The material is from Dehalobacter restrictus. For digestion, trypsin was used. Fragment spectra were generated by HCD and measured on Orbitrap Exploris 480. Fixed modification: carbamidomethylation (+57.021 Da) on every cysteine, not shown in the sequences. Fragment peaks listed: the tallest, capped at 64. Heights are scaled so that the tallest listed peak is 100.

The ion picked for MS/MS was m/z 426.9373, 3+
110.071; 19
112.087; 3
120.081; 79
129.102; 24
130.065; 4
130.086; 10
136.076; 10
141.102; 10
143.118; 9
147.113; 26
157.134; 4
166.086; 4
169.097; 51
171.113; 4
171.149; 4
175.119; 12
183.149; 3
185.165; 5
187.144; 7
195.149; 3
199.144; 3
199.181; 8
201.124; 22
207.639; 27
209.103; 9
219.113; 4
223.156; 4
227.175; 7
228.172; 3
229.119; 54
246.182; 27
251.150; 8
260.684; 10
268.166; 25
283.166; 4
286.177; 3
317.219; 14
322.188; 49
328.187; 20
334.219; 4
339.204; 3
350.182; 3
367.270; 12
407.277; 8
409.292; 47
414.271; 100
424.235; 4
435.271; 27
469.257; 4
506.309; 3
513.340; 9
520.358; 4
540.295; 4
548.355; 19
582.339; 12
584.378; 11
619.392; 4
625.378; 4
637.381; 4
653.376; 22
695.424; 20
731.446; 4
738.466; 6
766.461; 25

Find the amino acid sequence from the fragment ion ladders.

The 3+ precursor at m/z 426.9373 corresponds to a neutral mass of 1277.790 Da.

y fragments, read from the C-terminus, starting with one water and one proton (19.018):
y1 147.113: +128.095 = K
y2 246.182: +99.069 = V
y3 317.219: +71.037 = A
y4 414.271: +97.052 = P
y5 513.340: +99.069 = V
y6 584.378: +71.038 = A
y7 731.446: +147.068 = F
From the end of the y ladder to the whole peptide (MH+): 547.35 = a gap of unknown composition

b ladder, starting at 1.007 for a proton, read from the N-terminus:
b? 322.188: +321.181 = a gap of unknown composition
b? 435.271: +113.083 = L/I
b? 548.355: +113.084 = L/I
b? 695.424: +147.069 = F
b? 766.461: +71.037 = A

Combined: [321.181]LLFAVPAVK. These steps give only the mass of each gap. Read L as L or I.

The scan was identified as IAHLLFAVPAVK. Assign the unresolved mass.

321.181 Da is IAH, whose residues add up to 321.180.
Calculated mass 1277.786 Da; observed 1277.790 Da.

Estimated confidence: almost certain
Assignments: 110.071 H immonium | 120.081 F immonium | 129.102 y1-H2O | 130.086 y1-NH3 | 141.102 PA-CO internal | 143.118 AV-CO internal | 147.113 y1 | 157.134 a2 | 169.097 PA internal | 171.113 AV internal | 199.181 LL-CO internal | 207.639 y4^2 | 209.103 AH internal | 219.113 FA internal | 223.156 HL-CO internal | 227.175 LL internal | 228.172 y2-H2O | 246.182 y2 | 251.150 HL internal | 268.166 AVP internal | 317.219 y3 | 322.188 b3 | 339.204 AVPA internal | 407.277 a4 | 414.271 y4 | 435.271 b4 | 513.340 y5 | 520.358 a5 | 548.355 b5 | 584.378 y6 | 695.424 b6 | 731.446 y7 | 738.466 a7 | 766.461 b7